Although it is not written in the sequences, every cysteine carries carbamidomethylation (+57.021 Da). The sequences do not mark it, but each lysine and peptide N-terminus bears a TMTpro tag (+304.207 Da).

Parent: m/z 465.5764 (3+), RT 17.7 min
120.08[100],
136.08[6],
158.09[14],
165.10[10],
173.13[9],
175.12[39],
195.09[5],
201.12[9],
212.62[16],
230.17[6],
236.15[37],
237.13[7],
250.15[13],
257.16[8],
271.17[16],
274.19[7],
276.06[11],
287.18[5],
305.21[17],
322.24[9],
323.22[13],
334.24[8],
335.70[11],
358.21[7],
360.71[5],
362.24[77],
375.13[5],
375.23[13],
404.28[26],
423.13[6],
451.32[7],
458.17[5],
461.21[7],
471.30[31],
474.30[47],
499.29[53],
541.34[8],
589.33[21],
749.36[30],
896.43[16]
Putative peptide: GHFCDVTVR (99%)
Modified residues: only the fixed ones
Precursor error: -1.7 ppm
Explained intensity: 74%
Stretches of unproven order: none
Fragment ions: y1 +R 175.12, y2 +V 274.19, y3 +T 375.23, y4 +V 474.30, y5 +D 589.33, y6 +C 749.36, y7 +F 896.43, b1 +G 362.24, b2 +H 499.29, b2^2 250.15, b5^2 +FCD 461.21, y1-NH3 158.09, y2-NH3 257.16, y3-NH3 358.21, a1 334.24, a2 471.30, internal-VT-CO 173.13, internal-VT 201.12, internal-CD 276.06, internal-CDV 375.13, internal-FCD 423.13, F immonium 120.08, tag ion 305.21

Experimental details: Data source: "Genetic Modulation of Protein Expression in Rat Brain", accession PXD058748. Sample: Rattus norvegicus. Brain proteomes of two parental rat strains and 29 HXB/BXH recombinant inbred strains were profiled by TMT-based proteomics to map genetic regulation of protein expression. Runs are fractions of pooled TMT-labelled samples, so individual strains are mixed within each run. The sample: material: whole brain. enzyme=trypsin. Which instrument and fragmentation? Orbitrap Fusion and HCD.